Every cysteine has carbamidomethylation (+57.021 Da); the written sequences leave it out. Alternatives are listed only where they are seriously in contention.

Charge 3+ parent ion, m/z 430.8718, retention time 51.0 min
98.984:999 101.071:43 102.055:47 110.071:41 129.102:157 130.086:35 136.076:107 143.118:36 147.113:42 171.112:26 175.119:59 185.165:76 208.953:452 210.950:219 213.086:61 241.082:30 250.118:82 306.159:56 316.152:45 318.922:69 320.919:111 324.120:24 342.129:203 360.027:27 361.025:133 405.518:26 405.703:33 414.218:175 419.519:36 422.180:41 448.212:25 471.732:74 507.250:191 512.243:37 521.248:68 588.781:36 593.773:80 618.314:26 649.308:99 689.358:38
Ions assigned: 175.12 y1, 306.16 y2, 414.22 y6(2+), 471.73 y7(2+), 507.25 y8(2+), 588.78 y9(2+), 405.70 y6-NH3(2+), 250.12 a2, 102.06 E immonium, 110.07 H immonium, 136.08 Y immonium
Call: NYADHVREMR
Probability: 0.99
Molecular formula: C53H83N19O17S; Theoretical neutral mass: 1289.5935 Da; Backbone bonds with an ion: 6 of 9; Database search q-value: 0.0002; Protein match: Oxaloacetate tautomerase FAHD1, mitochondrial (FAHD1, Q6P587); Protein positions: 23-32; Measured neutral mass: 1289.594 Da; Residues the ladder does not order: H5-E8

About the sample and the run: Organisms in this study: Homo sapiens and Mus musculus. The peptides result from digestion with trypsin. Acquisition was done on Q Exactive.